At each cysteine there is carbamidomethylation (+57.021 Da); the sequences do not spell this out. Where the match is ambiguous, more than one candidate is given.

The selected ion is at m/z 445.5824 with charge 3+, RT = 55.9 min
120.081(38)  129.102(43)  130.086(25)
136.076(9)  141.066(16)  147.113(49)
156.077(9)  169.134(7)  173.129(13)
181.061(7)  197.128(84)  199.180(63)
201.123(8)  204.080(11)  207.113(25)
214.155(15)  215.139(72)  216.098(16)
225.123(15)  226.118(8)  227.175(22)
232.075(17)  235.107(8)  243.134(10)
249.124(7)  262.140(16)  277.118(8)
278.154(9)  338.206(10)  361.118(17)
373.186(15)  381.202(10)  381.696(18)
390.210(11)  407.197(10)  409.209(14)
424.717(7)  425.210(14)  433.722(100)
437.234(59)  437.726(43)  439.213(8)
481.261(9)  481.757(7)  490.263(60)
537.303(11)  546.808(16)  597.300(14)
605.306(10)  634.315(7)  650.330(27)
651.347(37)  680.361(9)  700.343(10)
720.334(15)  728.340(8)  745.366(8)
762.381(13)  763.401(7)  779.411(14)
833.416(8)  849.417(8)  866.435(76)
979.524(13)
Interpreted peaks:
m/z 147.11: y_1 +K
m/z 262.14: y_2 +D
m/z 409.21: y_3 +F
m/z 537.30: y_4 +K
m/z 651.35: y_5 +N
m/z 779.41: y_6 +Q
m/z 390.21: y_6++
m/z 866.44: y_7 +S
m/z 433.72: y_7++
m/z 979.52: y_8 +L
m/z 490.26: y_8++
m/z 546.81: y_9++ +L
m/z 243.13: b_2 +EL
m/z 129.10: y_1-H2O
m/z 130.09: y_1-NH3
m/z 634.32: y_5-NH3
m/z 762.38: y_6-NH3
m/z 381.20: y_6-H2O++
m/z 381.70: y_6-NH3++
m/z 849.42: y_7-NH3
m/z 424.72: y_7-H2O++
m/z 425.21: y_7-NH3++
m/z 481.26: y_8-H2O++
m/z 481.76: y_8-NH3++
m/z 225.12: b_2-H2O
m/z 338.21: b_3-H2O
m/z 215.14: a_2
m/z 173.13: internal LS-CO
m/z 199.18: internal LL-CO
m/z 201.12: internal LS
m/z 216.10: internal SQ
m/z 227.18: internal LL
m/z 120.08: F immonium
Assignment: ELLLSQNKFDK
Est. probability: 99%
Mods: none
Elemental formula: C60H99N15O19
Monoisotopic mass: 1333.7242 Da
Precursor error: +0.9 ppm
Intensity explained: 62%
Cleavages seen: 9 of 10
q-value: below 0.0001
Protein match: Kinesin-like protein (LOC113498683, A0A7E5W254)
Location: 601-611
Species: Trichoplusia ni
Observed mass: 1333.725 Da

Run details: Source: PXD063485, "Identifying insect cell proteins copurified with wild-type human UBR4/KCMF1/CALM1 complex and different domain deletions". In terms of species, the sample is from Trichoplusia ni. Experimental condition: strain: High Five cells; material: purified recombinant human UBR4/KCMF1/CALM1 complex with copurified insect proteins; extract: HisTrap affinity and size-exclusion purification. The peptides come from proteins digested with trypsin. Instrument: Orbitrap Exploris 480; fragmentation: HCD.